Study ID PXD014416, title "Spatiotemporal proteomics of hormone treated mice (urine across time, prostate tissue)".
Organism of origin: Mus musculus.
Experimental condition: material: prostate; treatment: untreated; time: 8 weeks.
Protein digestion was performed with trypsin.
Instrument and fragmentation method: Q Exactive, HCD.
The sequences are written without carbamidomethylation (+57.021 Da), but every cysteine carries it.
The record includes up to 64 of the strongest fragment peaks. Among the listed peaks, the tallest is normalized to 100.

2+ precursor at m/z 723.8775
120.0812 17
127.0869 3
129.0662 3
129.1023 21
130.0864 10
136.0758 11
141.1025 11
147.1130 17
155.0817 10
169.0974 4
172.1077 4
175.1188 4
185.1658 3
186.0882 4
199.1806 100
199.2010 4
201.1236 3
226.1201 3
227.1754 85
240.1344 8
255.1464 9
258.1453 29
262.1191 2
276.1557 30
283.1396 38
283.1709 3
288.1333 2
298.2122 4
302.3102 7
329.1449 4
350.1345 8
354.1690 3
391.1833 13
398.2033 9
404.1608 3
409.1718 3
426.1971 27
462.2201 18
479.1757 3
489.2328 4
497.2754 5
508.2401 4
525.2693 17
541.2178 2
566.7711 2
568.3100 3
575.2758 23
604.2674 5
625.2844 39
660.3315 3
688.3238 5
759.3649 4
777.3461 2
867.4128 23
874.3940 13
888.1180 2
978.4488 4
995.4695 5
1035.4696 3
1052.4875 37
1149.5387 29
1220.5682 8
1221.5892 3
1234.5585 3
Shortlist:
- LLAPGQE(me)VYADEK | 0.90
PTMs: methylation on E7
Source protein: Mucin-2 (Fcgbpl1, E9PVG8)
Taxon: Mus musculus
Order taken from the database: E7-V8
Assigned peaks:
120.0812 17 ?
127.0869 3 int PG-28
129.0662 3 ?
129.1023 21 y1-18
130.0864 10 y1-17
136.0758 11 imm Y
141.1025 11 int AP-28
147.1130 17 y1
155.0817 10 int PG
169.0974 4 int AP
172.1077 4 ?
175.1188 4 ?
185.1658 3 ?
186.0882 4 int GQ
199.1806 100 a2
199.2010 4 ?
201.1236 3 ?
226.1201 3 int APG
227.1754 85 b2
240.1344 8 ?
255.1464 9 ?
258.1453 29 y2-18
262.1191 2 ?
276.1557 30 y2
283.1396 38 int PGQ
283.1709 3 ?
288.1333 2 ?
298.2122 4 b3
302.3102 7 ?
329.1449 4 int GQE(me)
350.1345 8 int YAD
354.1690 3 y6-17^2+
391.1833 13 y3
398.2033 9 ?
404.1608 3 ?
409.1718 3 ?
426.1971 27 int PGQE(me)
462.2201 18 y4
479.1757 3 int YADE
489.2328 4 y8-18^2+
497.2754 5 ?
508.2401 4 ?
525.2693 17 int PGQE(me)V
541.2178 2 ?
566.7711 2 ?
568.3100 3 ?
575.2758 23 y10^2+
604.2674 5 ?
625.2844 39 y5
660.3315 3 ?
688.3238 5 ?
759.3649 4 ?
777.3461 2 ?
867.4128 23 y7
874.3940 13 ?
888.1180 2 ?
978.4488 4 y8-17
995.4695 5 y8
1035.4696 3 y9-17
1052.4875 37 y9
1149.5387 29 y10
1220.5682 8 ?
1221.5892 3 ?
1234.5585 3 ?